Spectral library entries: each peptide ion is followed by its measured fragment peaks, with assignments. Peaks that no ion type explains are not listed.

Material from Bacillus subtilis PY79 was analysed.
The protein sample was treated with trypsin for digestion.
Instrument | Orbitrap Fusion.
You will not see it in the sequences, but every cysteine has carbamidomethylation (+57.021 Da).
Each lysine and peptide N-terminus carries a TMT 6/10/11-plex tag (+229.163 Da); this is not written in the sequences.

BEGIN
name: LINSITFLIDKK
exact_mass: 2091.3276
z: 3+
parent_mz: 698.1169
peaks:
120.081 -> 17 = imm. F
230.171 -> 100 = whole tag
315.261 -> 24 = a1
343.256 -> 36 = b1
376.277 -> 28 = y1
456.341 -> 20 = b2
570.384 -> 16 = b3
629.422 -> 7 = a4
639.408 -> 5 = b4-18
657.416 -> 23 = b4
733.538 -> 73 = y2
770.498 -> 13 = b5
848.565 -> 18 = y3
853.538 -> 7 = b6-18
871.548 -> 19 = b6
961.647 -> 18 = y4
1000.606 -> 6 = b7-18
1018.619 -> 11 = b7
1074.736 -> 14 = y5
1131.701 -> 8 = b8
1221.796 -> 5 = y6
1322.850 -> 31 = y7
1359.808 -> 5 = b10
1435.932 -> 6 = y8
1637.016 -> 7 = y10
END
P(correct): 99%

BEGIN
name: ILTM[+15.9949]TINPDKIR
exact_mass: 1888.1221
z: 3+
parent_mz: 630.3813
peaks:
175.119 -> 32 = y1
230.171 -> 100 = whole tag
315.260 -> 35 = a1
343.255 -> 25 = b1
456.340 -> 15 = b2
557.388 -> 13 = b3
640.425 -> 9 = b4-64
645.464 -> 70 = y3
741.473 -> 21 = b5-64
743.464 -> 6 = y4-17
760.492 -> 24 = y4
840.516 -> 18 = y5-17
857.543 -> 44 = y5
968.600 -> 15 = b7-64
971.589 -> 10 = y6
1084.678 -> 19 = y7
1180.679 -> 10 = b9-64
1482.889 -> 25 = y11-64
END
P(correct): 98%